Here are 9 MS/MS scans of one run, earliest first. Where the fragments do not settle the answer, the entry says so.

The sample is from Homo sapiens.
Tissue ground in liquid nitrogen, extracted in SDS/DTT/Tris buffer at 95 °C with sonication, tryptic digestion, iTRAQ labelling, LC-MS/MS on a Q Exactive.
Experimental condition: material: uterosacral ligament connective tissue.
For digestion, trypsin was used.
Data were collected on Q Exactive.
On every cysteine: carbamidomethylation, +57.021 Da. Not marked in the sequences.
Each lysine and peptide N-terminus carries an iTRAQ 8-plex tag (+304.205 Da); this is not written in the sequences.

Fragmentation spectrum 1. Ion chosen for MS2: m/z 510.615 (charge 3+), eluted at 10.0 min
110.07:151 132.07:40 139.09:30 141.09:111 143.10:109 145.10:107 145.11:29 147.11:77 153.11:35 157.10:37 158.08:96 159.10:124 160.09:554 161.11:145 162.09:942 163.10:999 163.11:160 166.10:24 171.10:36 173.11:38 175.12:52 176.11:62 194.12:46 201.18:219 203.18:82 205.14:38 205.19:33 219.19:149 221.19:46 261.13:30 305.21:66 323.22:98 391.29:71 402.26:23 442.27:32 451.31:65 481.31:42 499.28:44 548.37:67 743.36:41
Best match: HADDHTPK with an M+1 precursor (toss-up, 60%); or something else (toss-up, 40%)
Interpreted peaks: {"imm(H)": 110.07, "y2": 548.37, "y1": 451.31, "b4": 743.36, "b1": 442.27}

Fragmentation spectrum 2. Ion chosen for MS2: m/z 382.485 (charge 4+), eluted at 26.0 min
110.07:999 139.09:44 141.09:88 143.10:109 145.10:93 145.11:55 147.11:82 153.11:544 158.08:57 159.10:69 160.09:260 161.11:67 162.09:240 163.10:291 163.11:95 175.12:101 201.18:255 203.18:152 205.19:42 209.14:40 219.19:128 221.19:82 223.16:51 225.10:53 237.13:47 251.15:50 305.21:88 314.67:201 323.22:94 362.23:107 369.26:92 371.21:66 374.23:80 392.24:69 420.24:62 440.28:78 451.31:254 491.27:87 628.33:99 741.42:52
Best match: GEHLVHVK (very likely, 95%)
Calculated mass: 1525.9190 Da | Matched intensity: 34% | Backbone bonds with an ion: 5 of 7
Interpreted peaks: {"imm(H)": 110.07, "y1": 451.31, "b3²⁺": 314.67, "b1": 362.23, "b3": 628.33, "b2": 491.27, "b4²⁺": 371.21, "b4": 741.42}

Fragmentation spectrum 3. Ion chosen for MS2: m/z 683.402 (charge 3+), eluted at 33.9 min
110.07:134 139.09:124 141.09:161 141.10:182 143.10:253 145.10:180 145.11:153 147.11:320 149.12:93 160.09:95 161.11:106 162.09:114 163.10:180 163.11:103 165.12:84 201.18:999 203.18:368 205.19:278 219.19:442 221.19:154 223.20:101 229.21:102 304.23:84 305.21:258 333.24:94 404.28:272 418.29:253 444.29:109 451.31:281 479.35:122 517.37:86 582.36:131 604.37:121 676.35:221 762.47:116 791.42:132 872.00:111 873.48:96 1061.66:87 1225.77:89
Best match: LGSNDKEIMK with an M+1 precursor (likely, 75%); or something else (long shot, 25%)
Interpreted peaks: {"y1": 451.31, "b1": 418.29, "b5": 791.42, "y2": 582.36}

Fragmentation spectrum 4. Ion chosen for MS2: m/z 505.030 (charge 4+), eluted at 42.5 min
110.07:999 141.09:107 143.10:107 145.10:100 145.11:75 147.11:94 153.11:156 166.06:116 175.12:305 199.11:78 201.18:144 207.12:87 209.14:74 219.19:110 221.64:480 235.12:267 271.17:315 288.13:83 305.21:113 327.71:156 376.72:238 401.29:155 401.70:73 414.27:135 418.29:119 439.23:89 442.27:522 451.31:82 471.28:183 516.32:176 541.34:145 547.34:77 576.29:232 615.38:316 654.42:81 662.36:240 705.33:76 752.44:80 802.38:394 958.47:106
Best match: HVLFGTVGVPEHTYR with an M+1 precursor (near certain, 99%)
Calculated mass: 2015.0895 Da | Matched intensity: 59% | Backbone bonds with an ion: 9 of 14
Interpreted peaks: {"imm(H)": 110.07, "b1": 442.27, "b1²⁺": 221.64, "y6": 802.38, "b2²⁺": 271.17, "y1": 175.12, "y4": 576.29, "b6-H2O²⁺": 471.28, "b3²⁺": 327.71, "b2": 541.34, "a1": 414.27, "cleaved tag": 305.21, "y8": 958.47, "y3": 439.23, "b3": 654.42, "y5": 705.33, "y6²⁺": 401.70}

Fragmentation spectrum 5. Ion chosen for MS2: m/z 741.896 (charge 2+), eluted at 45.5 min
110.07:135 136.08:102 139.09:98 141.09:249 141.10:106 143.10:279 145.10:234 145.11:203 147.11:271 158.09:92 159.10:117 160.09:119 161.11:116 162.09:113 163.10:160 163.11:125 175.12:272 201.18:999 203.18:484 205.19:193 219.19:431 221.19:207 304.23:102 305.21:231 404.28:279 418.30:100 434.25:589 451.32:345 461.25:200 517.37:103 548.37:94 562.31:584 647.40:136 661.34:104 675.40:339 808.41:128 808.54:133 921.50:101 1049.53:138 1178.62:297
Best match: EQLFAEASGAR (near certain, 99%)
Calculated mass: 1481.7781 Da | Matched intensity: 28% | Backbone bonds with an ion: 5 of 10
Interpreted peaks: {"b1": 434.25, "b2": 562.31, "b3": 675.40, "y1": 175.12, "cleaved tag": 305.21, "y5": 461.25, "y10": 1049.53, "a3": 647.40, "y1-NH3": 158.09}

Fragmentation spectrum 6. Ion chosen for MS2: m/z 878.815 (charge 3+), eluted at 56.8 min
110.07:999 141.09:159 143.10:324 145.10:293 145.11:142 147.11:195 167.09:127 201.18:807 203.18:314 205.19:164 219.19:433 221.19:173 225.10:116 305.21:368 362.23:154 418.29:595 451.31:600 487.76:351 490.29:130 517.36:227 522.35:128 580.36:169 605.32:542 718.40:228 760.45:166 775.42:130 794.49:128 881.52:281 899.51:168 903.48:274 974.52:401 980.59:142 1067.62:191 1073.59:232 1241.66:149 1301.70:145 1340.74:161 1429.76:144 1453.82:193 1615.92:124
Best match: GQDLGQAVLDAGHSVSTLEK with an M+1 precursor (near certain, 99%)
Calculated mass: 2632.4282 Da | Matched intensity: 46% | Backbone bonds with an ion: 16 of 19
Interpreted peaks: {"imm(H)": 110.07, "y1": 451.31, "b3": 605.32, "b7": 974.52, "y5": 881.52, "b6": 903.48, "b8": 1073.59, "b4": 718.40, "y7": 1067.62, "y2": 580.36, "b1": 362.23, "b10": 1301.70, "b12": 1429.76, "y6": 980.59, "b2": 490.29, "b5": 775.42, "y4": 794.49, "HS internal": 225.10}

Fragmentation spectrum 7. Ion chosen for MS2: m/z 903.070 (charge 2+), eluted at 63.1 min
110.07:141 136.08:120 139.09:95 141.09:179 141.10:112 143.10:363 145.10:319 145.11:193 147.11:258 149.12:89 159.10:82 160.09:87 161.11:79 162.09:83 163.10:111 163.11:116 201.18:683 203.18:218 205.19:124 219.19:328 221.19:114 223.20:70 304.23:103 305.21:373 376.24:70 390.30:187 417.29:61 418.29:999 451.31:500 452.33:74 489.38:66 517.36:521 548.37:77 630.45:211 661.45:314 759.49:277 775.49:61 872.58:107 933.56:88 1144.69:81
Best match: IVIELGTNPLK (near certain, 99%)
Calculated mass: 1804.1283 Da | Matched intensity: 46% | Backbone bonds with an ion: 8 of 10
Interpreted peaks: {"b1": 418.29, "b2": 517.36, "y1": 451.31, "cleaved tag": 305.21, "y3": 661.45, "b4": 759.49, "b3": 630.45, "a1": 390.30, "b5": 872.58, "y6": 933.56, "b8": 1144.69, "y4": 775.49}

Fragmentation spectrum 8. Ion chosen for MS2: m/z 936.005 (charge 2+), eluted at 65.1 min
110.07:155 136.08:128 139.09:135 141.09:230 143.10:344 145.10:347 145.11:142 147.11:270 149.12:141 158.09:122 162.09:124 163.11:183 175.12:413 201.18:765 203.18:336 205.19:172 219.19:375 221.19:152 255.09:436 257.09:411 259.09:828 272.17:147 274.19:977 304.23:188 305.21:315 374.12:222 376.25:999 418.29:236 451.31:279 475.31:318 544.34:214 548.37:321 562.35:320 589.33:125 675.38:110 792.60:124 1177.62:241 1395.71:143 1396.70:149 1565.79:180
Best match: AVSMPSFSILGSDVR with an M+1 precursor (very likely, 90%)
Calculated mass: 1868.9973 Da | Matched intensity: 34% | Backbone bonds with an ion: 6 of 14
Interpreted peaks: {"b1": 376.25, "y2": 274.19, "y1": 175.12, "b3": 562.35, "b2": 475.31, "y11": 1177.62, "b3-H2O": 544.34, "y13 isotope": 1396.70, "y13": 1395.71, "y1-NH3": 158.09, "b4-H2O": 675.38}

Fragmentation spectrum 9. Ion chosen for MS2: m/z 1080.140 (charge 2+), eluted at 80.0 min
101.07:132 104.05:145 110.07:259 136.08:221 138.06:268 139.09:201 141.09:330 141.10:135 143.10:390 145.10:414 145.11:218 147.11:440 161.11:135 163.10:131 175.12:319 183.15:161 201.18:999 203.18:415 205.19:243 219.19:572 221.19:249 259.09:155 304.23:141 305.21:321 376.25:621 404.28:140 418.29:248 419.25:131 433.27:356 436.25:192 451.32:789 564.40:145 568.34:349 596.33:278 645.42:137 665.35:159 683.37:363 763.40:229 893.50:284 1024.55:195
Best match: AGYSPIMLTALATLK with an M+1 precursor (near certain, 99%)
Calculated mass: 2157.2693 Da | Matched intensity: 35% | Backbone bonds with an ion: 7 of 14
Interpreted peaks: {"y1": 451.32, "b1": 376.25, "b4": 683.37, "b2": 433.27, "a3": 568.34, "cleaved tag": 305.21, "b6": 893.50, "b3": 596.33, "imm(Y)": 136.08, "b4-H2O": 665.35, "imm(M)": 104.05, "y2": 564.40}